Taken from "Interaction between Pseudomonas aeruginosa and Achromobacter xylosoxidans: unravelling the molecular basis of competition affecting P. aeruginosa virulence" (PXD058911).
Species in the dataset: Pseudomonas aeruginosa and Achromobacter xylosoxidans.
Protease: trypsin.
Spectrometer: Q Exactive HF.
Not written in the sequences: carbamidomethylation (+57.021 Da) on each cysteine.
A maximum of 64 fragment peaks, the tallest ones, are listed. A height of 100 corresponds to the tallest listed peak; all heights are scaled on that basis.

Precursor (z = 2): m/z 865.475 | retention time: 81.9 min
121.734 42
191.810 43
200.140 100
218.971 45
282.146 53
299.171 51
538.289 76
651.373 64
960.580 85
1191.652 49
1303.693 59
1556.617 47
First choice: QVAQLDDPLVLLYDK (fairly high, 90%)
Matched intensity: 60% | From protein: Chaperonin GroEL (groEL, A0A1R1JRB9) | Residues: 211-225 | Protein's organism: Alcaligenes xylosoxydans | Stretches of unproven order: Q1-A3, Q4-D7, P8-V10, L12-K15
Annotation: {"a2": 200.14, "b3-17": 282.15, "b3": 299.17, "y4": 538.29, "y5": 651.37, "y8": 960.58}